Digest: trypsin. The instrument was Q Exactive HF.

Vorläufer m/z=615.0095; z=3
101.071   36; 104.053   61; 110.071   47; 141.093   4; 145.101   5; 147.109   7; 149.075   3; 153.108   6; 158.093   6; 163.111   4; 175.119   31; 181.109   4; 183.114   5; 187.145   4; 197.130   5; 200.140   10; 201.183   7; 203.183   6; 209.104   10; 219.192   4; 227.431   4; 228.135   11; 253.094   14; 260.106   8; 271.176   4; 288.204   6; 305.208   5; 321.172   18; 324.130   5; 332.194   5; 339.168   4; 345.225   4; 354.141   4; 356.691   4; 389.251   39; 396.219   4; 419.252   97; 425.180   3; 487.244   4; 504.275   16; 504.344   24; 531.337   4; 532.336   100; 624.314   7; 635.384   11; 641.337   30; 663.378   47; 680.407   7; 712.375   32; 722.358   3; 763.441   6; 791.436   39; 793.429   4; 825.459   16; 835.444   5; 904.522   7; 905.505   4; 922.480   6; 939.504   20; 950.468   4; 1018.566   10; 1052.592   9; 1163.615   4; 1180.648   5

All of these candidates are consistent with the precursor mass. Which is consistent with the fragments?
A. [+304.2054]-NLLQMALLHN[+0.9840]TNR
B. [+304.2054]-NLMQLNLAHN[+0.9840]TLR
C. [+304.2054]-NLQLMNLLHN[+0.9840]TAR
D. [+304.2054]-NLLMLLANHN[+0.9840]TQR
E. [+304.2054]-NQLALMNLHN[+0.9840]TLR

B fits best.

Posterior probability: 99%
Peak identities: 101.07 = imm(Q); 104.05 = imm(M); 110.07 = imm(H); 158.09 = y1-NH3; 175.12 = y1; 181.11 = int(AH-CO); 200.14 = int(LN-CO); 209.10 = int(AH); 228.14 = int(LN); 253.09 = int(HN[+0.9840]); 260.11 = int(MQ); 271.18 = y2-NH3; 288.20 = y2; 321.17 = y5++; 324.13 = int(AHN[+0.9840]); 354.14 = int(HN[+0.9840]T); 356.69 = y6++; 389.25 = y3; 419.25 = b1; 425.18 = int(AHN[+0.9840]T); 504.28 = y4; 504.34 = a2; 532.34 = b2; 624.31 = y5-NH3; 635.38 = a3; 641.34 = y5; 663.38 = b3; 712.38 = y6; 763.44 = a4; 791.44 = b4; 825.46 = y7; 904.52 = b5; 922.48 = y8-NH3; 939.50 = y8; 1018.57 = b6; 1052.59 = y9; 1163.62 = y10-NH3; 1180.65 = y10